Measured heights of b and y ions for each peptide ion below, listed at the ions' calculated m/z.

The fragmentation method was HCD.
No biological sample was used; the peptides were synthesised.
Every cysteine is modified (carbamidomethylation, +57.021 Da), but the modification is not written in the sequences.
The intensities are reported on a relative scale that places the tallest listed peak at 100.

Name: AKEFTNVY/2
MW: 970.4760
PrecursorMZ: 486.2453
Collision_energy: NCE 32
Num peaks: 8
182.081 100 y1
200.139 13 b2
281.150 15 y2
329.182 9 b3
476.250 6 b4
577.298 9 b5
691.341 35 b6
790.409 15 b7

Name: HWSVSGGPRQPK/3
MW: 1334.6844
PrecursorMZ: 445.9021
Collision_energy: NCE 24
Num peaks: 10
244.166 8 y2
324.146 23 b2
413.730 8 y8++
463.264 8 y9++
506.780 73 y10++
510.246 4 b4
546.770 27 b10++
599.820 100 y11++
739.421 4 y7
826.453 12 y8

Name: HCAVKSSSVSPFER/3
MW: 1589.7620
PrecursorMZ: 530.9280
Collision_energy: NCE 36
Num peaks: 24
175.119 25 y1
226.119 1 y3++
274.645 20 y4++
298.097 44 b2
304.162 5 y2
318.161 11 y5++
342.168 11 b6++
369.134 28 b3
385.684 4 b7++
451.230 13 y3
468.202 48 b4
548.283 76 y4
562.291 6 y10++
596.297 7 b5
635.315 100 y5
683.329 4 b6
727.359 5 y13++
734.383 30 y6
770.361 1 b7
821.415 31 y7
908.447 26 y8
995.479 32 y9
1123.574 8 y10
1222.643 2 y11

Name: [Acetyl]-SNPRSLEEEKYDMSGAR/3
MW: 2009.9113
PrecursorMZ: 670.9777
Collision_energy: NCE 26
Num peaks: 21
175.119 10 y1
303.178 7 y3
390.210 16 y4
400.174 5 y7++
464.221 28 y8++
478.228 3 b8++
521.250 37 y5
528.743 20 y9++
584.279 15 b5
593.264 10 y10++
636.277 67 y6
688.328 26 b11++
697.363 14 b6
745.842 24 b12++
799.340 100 y7
826.405 28 b7
884.420 6 y15++
927.435 14 y8
955.448 41 b8
1084.491 56 b9
1212.585 11 b10

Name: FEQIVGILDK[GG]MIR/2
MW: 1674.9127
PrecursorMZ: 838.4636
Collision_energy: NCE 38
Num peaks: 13
175.119 11 y1
277.118 22 b2
405.177 46 b3
419.243 3 y3
518.261 8 b4
661.381 28 y4
776.408 13 y5
889.492 26 y6
1002.576 12 y7
1059.598 100 y8
1158.666 73 y9
1271.750 20 y10
1399.809 5 y11